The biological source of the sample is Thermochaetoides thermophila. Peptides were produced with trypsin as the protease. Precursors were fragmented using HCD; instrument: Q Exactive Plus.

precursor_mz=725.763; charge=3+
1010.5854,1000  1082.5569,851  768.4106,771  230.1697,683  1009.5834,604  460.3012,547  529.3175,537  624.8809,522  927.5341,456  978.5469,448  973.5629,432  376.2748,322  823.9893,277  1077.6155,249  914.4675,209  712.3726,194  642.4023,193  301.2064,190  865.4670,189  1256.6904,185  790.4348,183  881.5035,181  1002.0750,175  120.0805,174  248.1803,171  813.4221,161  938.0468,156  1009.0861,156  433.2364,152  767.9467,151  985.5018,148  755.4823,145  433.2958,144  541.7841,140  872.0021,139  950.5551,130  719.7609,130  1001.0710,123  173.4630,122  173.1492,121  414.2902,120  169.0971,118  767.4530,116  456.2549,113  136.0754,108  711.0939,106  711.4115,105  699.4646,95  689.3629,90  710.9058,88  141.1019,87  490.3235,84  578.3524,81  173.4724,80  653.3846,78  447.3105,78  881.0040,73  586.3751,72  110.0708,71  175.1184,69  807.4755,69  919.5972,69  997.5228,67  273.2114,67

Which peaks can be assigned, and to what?
- y1, 376.2748
- y3, 919.5972
- y3²⁺, 460.3012
- y6²⁺, 624.8809
- y8²⁺, 710.9058
- y9²⁺, 767.4530
- y10²⁺, 823.9893
- y11²⁺, 881.5035
- y12²⁺, 938.0468
- b1, 301.2064
- b2, 414.2902
- b3, 529.3175
- b4, 642.4023
- b5, 755.4823
- b7, 927.5341
- b10, 1256.6904
- b11²⁺, 807.4755
- a1, 273.2114
- parent-H2O³⁺, 719.7609
- cleaved tag, 230.1697
- y8²⁺ 13C, 711.4115

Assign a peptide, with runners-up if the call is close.
[+229.1629]-AIDILGDLTDK[+229.1629]E[+57.0215]K[+229.1629] - high

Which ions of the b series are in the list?
b1, b2, b3, b4, b5, b7, b10 and b11.

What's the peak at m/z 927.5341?
The ion b7 gives the peak at m/z 927.5341; it corresponds to the first 7 residues (AIDILGD), charge 1+.

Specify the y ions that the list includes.
y1, y3, y6, y8, y9, y10, y11 and y12.

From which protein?
Malate dehydrogenase (CTHT_0070260, G0SHJ7, Chaetomium thermophilum), residues 291 to 303.